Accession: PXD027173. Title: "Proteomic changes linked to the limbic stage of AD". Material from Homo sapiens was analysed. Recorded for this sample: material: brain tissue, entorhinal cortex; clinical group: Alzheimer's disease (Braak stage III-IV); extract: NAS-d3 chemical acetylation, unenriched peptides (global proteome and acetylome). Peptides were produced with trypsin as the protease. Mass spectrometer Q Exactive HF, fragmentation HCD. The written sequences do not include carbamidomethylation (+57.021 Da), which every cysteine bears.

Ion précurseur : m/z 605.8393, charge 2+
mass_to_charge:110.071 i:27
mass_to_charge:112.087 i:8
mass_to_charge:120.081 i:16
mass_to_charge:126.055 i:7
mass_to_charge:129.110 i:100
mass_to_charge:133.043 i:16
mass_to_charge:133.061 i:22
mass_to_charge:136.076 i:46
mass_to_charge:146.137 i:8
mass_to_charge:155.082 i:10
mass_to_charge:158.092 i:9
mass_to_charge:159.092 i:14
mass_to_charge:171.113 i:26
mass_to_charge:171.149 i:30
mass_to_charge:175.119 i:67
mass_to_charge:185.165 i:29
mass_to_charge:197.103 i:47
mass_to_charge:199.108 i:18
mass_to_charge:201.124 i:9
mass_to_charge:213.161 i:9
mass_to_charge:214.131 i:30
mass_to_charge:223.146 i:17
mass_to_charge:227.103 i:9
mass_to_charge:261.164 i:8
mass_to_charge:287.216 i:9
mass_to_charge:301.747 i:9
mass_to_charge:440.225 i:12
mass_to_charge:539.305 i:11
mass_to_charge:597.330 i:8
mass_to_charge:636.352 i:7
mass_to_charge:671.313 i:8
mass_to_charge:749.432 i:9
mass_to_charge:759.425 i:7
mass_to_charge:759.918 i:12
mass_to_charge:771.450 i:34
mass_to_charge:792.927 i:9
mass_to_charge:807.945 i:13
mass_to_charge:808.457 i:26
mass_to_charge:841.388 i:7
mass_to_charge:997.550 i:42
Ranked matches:
- GRPEPVITWR [0.99]
Modified residues: none | Calculated monoisotopic mass: 1209.6618 Da | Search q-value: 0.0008 | Source protein: Limbic system-associated membrane protein (LSAMP, Q13449) | Protein positions: 157-166 | Neutral mass: 1209.664 Da | Residues whose order the peaks leave open: G1-R2, P3-E4, P5-V6, T8-W9
Peak assignments:
175.12 y1
771.45 y6
997.55 y8
214.13 b2
440.23 b4
636.35 b6
749.43 b7
158.09 y1-NH3
197.10 b2-NH3
597.33 prec-NH3²⁺
112.09 Imm-R-NH3
159.09 Imm-W